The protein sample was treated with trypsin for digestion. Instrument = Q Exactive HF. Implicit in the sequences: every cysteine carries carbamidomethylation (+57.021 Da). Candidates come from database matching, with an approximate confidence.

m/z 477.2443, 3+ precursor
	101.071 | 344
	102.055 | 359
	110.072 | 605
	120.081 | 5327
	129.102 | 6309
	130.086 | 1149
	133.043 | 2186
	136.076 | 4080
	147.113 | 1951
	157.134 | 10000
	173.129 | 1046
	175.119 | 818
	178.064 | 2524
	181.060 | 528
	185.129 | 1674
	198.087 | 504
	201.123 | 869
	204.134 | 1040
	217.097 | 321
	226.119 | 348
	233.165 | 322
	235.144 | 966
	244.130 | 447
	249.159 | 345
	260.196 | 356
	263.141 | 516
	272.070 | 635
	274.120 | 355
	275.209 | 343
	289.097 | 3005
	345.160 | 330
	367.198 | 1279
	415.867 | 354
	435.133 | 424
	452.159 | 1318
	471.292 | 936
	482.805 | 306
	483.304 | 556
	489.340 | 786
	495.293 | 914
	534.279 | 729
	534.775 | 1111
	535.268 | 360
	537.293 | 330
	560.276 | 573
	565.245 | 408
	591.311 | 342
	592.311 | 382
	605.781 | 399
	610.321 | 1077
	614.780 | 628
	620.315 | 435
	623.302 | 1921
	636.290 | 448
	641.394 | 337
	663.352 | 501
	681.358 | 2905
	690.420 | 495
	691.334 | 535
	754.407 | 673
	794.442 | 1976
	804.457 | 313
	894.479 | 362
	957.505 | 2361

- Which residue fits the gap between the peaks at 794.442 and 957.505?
  Subtraction gives 163.063, which matches the residue mass of tyrosine (Y) (163.063).

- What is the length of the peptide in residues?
  12 residues long.

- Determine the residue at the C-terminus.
  That is lysine (K).

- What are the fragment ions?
  147.113 -> y1 +K, 204.134 -> y2 +G, 367.198 -> y3 +Y, 495.293 -> y4 +K, 610.321 -> y5 +D, 681.358 -> y6 +A, 794.442 -> y7 +L, 957.505 -> y8 +Y, 623.302 -> y10++ +CQ, 415.867 -> y10+++, 185.129 -> b2 +AI, 345.160 -> b3 +C, 129.102 -> y1-H2O, 130.086 -> y1-NH3, 592.311 -> y5-H2O, 663.352 -> y6-H2O, 534.279 -> y9-H2O++, 534.775 -> y9-NH3++, 157.134 -> a2, 244.130 -> internal-DK, 274.120 -> internal-IC, 289.097 -> internal-CQ, 452.159 -> internal-CQY, 565.245 -> internal-ICQY, 101.071 -> imm(Q), 133.043 -> imm(C(cam)), 136.076 -> imm(Y)

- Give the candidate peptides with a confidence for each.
  AICQYLADKYGK
ID confidence: confident, 99%
Lower-ranked matches: n/a